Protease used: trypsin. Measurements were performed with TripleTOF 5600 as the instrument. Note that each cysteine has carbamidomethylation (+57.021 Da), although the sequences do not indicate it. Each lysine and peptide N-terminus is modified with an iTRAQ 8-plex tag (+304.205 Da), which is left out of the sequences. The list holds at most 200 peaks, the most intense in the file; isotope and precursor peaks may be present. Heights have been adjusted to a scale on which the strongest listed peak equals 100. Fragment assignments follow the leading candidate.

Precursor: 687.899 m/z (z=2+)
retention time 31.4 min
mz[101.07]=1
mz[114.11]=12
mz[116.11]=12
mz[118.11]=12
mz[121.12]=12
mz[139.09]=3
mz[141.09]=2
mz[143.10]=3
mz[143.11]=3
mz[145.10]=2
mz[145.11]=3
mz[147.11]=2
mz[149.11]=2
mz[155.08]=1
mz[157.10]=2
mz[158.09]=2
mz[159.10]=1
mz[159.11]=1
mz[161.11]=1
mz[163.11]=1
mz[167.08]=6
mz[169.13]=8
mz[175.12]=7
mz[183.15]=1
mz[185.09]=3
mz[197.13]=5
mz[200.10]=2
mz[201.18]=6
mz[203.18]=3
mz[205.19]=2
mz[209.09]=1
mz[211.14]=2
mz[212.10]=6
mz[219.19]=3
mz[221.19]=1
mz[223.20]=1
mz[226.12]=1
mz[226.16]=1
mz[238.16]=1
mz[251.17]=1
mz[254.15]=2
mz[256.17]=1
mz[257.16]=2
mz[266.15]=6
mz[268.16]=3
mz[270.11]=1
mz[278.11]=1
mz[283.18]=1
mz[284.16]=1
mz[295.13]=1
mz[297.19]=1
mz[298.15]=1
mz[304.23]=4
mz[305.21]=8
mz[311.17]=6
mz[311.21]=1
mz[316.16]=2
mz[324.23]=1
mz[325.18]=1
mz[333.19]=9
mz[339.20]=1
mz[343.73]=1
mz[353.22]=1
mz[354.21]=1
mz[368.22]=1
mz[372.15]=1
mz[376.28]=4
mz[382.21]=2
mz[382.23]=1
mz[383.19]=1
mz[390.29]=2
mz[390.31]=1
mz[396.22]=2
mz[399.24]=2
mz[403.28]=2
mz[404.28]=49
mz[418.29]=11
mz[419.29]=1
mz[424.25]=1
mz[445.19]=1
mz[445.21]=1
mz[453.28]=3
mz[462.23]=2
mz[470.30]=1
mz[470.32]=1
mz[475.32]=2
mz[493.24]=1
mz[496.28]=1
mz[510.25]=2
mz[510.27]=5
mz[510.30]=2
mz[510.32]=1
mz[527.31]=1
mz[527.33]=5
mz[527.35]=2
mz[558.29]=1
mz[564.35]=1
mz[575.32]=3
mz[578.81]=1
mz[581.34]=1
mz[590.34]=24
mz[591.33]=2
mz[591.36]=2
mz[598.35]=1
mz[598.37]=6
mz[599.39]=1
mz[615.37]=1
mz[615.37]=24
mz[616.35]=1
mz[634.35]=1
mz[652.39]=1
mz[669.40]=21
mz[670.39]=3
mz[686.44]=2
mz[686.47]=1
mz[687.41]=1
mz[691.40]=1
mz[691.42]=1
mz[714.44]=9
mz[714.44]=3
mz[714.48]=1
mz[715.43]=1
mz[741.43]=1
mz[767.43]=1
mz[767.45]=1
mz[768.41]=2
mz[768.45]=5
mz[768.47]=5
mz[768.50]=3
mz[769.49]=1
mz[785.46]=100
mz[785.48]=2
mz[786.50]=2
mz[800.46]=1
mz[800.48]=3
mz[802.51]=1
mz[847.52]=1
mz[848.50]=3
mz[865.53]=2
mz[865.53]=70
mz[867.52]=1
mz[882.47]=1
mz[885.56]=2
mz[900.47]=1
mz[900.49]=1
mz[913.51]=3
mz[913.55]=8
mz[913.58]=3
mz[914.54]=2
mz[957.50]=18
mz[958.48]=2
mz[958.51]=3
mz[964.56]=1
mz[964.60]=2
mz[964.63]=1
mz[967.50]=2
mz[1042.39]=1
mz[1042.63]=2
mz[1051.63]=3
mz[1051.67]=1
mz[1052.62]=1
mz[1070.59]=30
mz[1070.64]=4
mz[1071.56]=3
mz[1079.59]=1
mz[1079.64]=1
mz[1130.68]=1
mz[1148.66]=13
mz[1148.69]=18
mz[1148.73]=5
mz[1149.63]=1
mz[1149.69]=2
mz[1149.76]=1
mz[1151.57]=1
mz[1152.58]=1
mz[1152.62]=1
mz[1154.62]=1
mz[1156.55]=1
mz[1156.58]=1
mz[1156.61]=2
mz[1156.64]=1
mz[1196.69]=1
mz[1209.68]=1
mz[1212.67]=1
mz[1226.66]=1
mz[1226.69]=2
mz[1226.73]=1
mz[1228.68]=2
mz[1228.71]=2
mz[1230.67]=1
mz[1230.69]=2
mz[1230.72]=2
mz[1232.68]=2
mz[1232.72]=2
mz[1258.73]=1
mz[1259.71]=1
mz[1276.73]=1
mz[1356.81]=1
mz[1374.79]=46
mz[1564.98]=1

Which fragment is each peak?
| m/z | ion |
|---|---|
| 175.12 | y1+ +R |
| 333.19 | y3+ +GT |
| 462.23 | y4+ +E |
| 575.32 | y5+ +L |
| 785.46 | y7+ +PL |
| 900.47 | y8+ +D |
| 957.50 | y9+ +G |
| 418.29 | b1+ +I |
| 475.32 | b2+ +G |
| 590.34 | b3+ +D |
| 800.48 | b5+ +PL |
| 913.58 | b6+ +L |
| 1042.63 | b7+ +E |
| 158.09 | y1-NH3+ |
| 316.16 | y3-NH3+ |
| 445.21 | y4-NH3+ |
| 558.29 | y5-NH3+ |
| 670.39 | y6-H2O+ |
| 767.45 | y7-H2O+ |
| 768.41 | y7-NH3+ |
| 882.47 | y8-H2O+ |
| 390.31 | a1+ |
| 1374.79 | precursor+ |
| 270.11 | GDP internal |
| 324.23 | PLL internal |
| 383.19 | GDPL internal |
| 114.11 | reporter |
| 116.11 | reporter |
| 118.11 | reporter |
| 121.12 | reporter |
| 419.29 | b1+ 13C |
| 958.51 | y9+ 13C |

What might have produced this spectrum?
IGDPLLEGTR (0.99)